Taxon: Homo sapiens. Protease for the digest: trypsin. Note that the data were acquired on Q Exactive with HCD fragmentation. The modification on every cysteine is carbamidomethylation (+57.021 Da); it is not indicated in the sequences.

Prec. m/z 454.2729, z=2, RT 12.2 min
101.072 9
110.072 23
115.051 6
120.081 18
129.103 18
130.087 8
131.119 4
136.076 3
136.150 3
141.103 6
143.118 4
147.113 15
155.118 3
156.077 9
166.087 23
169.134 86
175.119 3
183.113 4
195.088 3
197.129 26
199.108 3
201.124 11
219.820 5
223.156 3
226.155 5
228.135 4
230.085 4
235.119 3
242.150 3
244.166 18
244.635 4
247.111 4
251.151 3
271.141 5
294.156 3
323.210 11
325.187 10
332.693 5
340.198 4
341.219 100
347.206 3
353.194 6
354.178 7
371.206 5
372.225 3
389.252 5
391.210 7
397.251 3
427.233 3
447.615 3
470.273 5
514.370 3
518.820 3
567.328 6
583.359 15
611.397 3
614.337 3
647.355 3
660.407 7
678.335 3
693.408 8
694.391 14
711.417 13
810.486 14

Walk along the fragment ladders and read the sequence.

Precursor record: m/z 454.2729 | charge 2+ | neutral mass 906.531 Da.

Reading the y ions from the C-terminus, with water plus a proton (19.018) as the start:
y1 147.113: +128.095 = K
y2 244.166: +97.053 = P
y3 341.219: +97.053 = P
y ion 583.359: +242.140 = a gap, perhaps E + L/I, or K + N
y ion 711.417: +128.058 = Q
y ion 810.486: +99.069 = V
Step from the last y ion to MH+: 97.05 = P

The b series is read from the N-terminus and starts from a proton (1.007):
b2 197.129: +196.122 = a gap, perhaps P + V
b3 325.187: +128.058 = Q
b ion 567.328: +242.141 = a gap, perhaps E + L/I, or K + N
Mass difference, last b ion to MH+ minus H2O: 322.20 = an unresolved gap

Combined: PVQ<gap 242.141>PPK. These steps give only the mass of each gap.

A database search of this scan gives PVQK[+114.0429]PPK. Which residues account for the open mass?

K[+114.0429] weighs 242.138, for the gap of 242.141.
The whole peptide comes to 906.529 Da, against 906.531 measured.

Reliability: 0.99
Marked peaks:
101.072 immonium Q
129.103 y(1)-18
130.087 y(1)-17
147.113 y(1)
169.134 a(2)
197.129 b(2)
226.155 y(2)-18
228.135 internal VQ
244.166 y(2)
323.210 y(3)-18
325.187 b(3)
332.693 b(5)^2+
340.198 internal K[+114.0429]P
341.219 y(3)
371.206 internal QK[+114.0429]
470.273 internal VQK[+114.0429]
567.328 b(4)
583.359 y(4)
647.355 b(5)-17
694.391 y(5)-17
711.417 y(5)
810.486 y(6)